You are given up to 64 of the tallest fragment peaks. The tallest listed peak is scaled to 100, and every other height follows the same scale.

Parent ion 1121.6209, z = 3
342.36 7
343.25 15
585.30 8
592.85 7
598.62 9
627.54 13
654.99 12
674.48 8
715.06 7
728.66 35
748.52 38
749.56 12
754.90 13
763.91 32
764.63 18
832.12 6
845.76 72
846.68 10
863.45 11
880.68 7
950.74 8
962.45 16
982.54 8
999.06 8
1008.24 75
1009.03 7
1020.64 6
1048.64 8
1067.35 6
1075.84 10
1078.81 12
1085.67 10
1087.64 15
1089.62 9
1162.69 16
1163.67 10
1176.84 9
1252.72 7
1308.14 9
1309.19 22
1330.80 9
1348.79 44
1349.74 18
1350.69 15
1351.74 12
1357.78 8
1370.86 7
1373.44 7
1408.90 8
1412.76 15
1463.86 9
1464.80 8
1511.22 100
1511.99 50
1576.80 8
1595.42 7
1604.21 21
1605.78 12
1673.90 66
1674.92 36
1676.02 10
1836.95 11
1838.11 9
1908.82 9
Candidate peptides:
- (+229.16)-IPTAK(+229.16)PELFAYPLDWSIVDSILMER: near certain, 99%
Chemical formula: C152[13C]8H250N32[15N]2O42S; Calculated monoisotopic mass: 3361.8402 Da; Precursor mass error: +0.2 ppm; Share of listed intensity explained: 63%; Bond coverage: 13 of 24; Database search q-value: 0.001; From protein: RNA-binding protein 25 (RBM25, P49756); Position in protein: 745-769; Protein's organism: Homo sapiens; Residues the ladder does not order: P2-E7, S16-I17, S20-R25
Marked peaks: 1511.22 y24(2+), 1008.24 b14(2+), 845.76 b11(2+), 1673.90 y14, 1348.79 y11, 748.52 y6, 1674.92 y14 13C, 728.66 b9(2+), 763.91 b10(2+), 1349.74 y11 13C, 1162.69 y10, 962.45 y8, 343.25 b1, 749.56 y6 13C, 654.99 b8(2+), 1836.95 y15, 863.45 y7, 1163.67 y10 13C, 1075.84 y18-18(2+) or y9, 1308.14 b19(2+), 598.62 b7(2+), 1838.11 y15 13C, 1330.80 y11-18, 1463.86 y12, 950.74 b13(2+), 1576.80 y13, 1048.64 b6-18, 999.06 b14-18(2+)

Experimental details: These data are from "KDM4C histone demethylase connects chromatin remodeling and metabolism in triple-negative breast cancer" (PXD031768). Taxon: Homo sapiens. Recorded for this sample: extract: KDM4C chromatin immunoprecipitation (RIME). The peptides come from proteins digested with trypsin. Run on LTQ Orbitrap Velos, fragmented with CID. Fragment m/z values are accurate only to about 0.5.